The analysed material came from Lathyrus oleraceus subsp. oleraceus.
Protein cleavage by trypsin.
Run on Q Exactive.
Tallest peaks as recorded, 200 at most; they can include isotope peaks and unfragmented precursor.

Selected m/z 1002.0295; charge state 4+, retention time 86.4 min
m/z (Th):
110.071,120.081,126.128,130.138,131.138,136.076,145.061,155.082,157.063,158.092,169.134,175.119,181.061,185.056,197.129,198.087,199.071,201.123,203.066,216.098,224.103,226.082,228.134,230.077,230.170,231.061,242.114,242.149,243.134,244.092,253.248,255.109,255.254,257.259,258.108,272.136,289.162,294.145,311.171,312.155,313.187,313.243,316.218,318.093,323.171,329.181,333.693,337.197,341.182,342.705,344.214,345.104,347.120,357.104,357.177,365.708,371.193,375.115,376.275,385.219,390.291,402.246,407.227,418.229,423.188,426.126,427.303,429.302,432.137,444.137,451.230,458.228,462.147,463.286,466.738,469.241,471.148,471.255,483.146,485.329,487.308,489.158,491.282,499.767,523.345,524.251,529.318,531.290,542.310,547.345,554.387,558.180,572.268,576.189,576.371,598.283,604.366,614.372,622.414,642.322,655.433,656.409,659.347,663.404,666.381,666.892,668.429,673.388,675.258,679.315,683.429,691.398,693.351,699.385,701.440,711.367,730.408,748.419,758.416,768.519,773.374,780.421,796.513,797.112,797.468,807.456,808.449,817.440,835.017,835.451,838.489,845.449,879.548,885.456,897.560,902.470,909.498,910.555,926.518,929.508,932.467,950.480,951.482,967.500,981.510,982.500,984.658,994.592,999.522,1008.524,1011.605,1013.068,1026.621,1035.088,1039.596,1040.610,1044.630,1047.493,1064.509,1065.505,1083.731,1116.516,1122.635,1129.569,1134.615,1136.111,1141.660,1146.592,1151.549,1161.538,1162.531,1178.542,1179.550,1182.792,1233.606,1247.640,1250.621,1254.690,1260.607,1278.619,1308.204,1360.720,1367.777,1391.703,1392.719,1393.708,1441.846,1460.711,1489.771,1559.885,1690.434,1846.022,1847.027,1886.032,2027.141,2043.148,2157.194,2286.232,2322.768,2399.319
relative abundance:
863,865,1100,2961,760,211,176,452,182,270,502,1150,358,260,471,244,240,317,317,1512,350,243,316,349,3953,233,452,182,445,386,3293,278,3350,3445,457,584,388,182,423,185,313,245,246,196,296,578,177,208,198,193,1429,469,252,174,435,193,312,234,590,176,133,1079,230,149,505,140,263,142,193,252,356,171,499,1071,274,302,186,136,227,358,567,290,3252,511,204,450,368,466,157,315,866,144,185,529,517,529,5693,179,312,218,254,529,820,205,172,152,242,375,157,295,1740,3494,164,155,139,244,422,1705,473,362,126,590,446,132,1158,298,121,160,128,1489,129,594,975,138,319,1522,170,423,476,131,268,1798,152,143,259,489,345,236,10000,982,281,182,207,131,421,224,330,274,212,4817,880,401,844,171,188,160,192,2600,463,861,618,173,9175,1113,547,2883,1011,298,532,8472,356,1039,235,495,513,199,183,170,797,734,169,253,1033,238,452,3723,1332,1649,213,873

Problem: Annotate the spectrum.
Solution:
m/z 175.12: y1 +R
m/z 289.16: y2 +N
m/z 402.25: y3 +I
m/z 531.29: y4 +E
m/z 659.35: y5 +Q
m/z 758.42: y6 +V
m/z 845.45: y7 +S
m/z 902.47: y8 +G
m/z 999.52: y9 +P
m/z 1146.59: y10 +F
m/z 1247.64: y11 +T
m/z 1360.72: y12 +L
m/z 1489.77: y13 +E
m/z 1847.03: y14 +K[TMT6plex]
m/z 2043.15: y16 +PV
m/z 2157.19: y17 +N
m/z 2286.23: y18 +E
m/z 2399.32: y19 +I
m/z 344.21: b1 +[TMT6plex]-N
m/z 491.28: b2 +F
m/z 604.37: b3 +L
m/z 691.40: b4 +S
m/z 748.42: b5 +G
m/z 835.45: b6 +S
m/z 950.48: b7 +D
m/z 1065.51: b8 +D
m/z 1179.55: b9 +N
m/z 1278.62: b10 +V
m/z 1391.70: b11 +I
m/z 158.09: y1-NH3
m/z 272.14: y2-NH3
m/z 385.22: y3-NH3
m/z 642.32: y5-NH3
m/z 981.51: y9-H2O
m/z 982.50: y9-NH3
m/z 1129.57: y10-NH3
m/z 1013.07: y16-H2O²⁺
m/z 1134.62: y18-H2O²⁺
m/z 673.39: b4-H2O
m/z 730.41: b5-H2O
m/z 817.44: b6-H2O
m/z 932.47: b7-H2O
m/z 1047.49: b8-H2O
m/z 1161.54: b9-H2O
m/z 1260.61: b10-H2O
m/z 1460.71: b12-H2O
m/z 316.22: a1
m/z 463.29: a2
m/z 576.37: a3
m/z 663.40: a4
m/z 807.46: a6
m/z 1151.55: a9
m/z 1250.62: a10
m/z 145.06: int. SG
m/z 155.08: int. PG
m/z 169.13: int. PV-CO
m/z 185.06: int. SD-H2O
m/z 197.13: int. PV
m/z 198.09: int. SQ-H2O
m/z 201.12: int. LS
m/z 203.07: int. SD
m/z 216.10: int. SQ
m/z 224.10: int. PGS-H2O
m/z 226.08: int. EN-H2O
m/z 228.13: int. VQ
m/z 230.08: int. DN
m/z 231.06: int. DD
m/z 242.11: int. PGS
m/z 242.15: int. QI
m/z 243.13: int. IE
m/z 244.09: int. EN
m/z 258.11: int. QE
m/z 311.17: int. NPV
m/z 318.09: int. SDD
m/z 329.18: int. ISQ
m/z 341.18: int. PGSV
m/z 345.10: int. DDN
m/z 347.12: int. SGSD
m/z 357.18: int. IEN
m/z 371.19: int. QIE
m/z 375.12: int. GSDD
m/z 432.14: int. SDDN
m/z 458.23: int. SQIE
m/z 469.24: int. PGSVQ
m/z 487.31: int. K[TMT6plex]E
m/z 554.39: int. PVK[TMT6plex]
m/z 598.28: int. PGSVQE
m/z 668.43: int. NPVK[TMT6plex]
m/z 683.43: int. PVK[TMT6plex]E
m/z 701.44: int. K[TMT6plex]ELT
m/z 796.51: int. PVK[TMT6plex]EL
m/z 897.56: int. PVK[TMT6plex]ELT
m/z 120.08: imm(F)
m/z 230.17: tag ion
m/z 126.13: reporter
m/z 130.14: reporter
m/z 131.14: reporter
m/z 951.48: b7+i
m/z 1162.53: b9-H2O+i

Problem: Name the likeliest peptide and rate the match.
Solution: {"[TMT6plex]-NFLSGSDDNVISQIENPVK[TMT6plex]ELTFPGSVQEINR": 0.99}

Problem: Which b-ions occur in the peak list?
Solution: b1, b2, b3, b4, b5, b6, b7, b8, b9, b10 and b11.

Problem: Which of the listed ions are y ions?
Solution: y1, y2, y3, y4, y5, y6, y7, y8, y9, y10, y11, y12, y13, y14, y16, y17, y18 and y19.

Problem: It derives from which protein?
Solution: Convicilin (cvc, Q9M3X6, Pisum sativum), residues 545 to 576.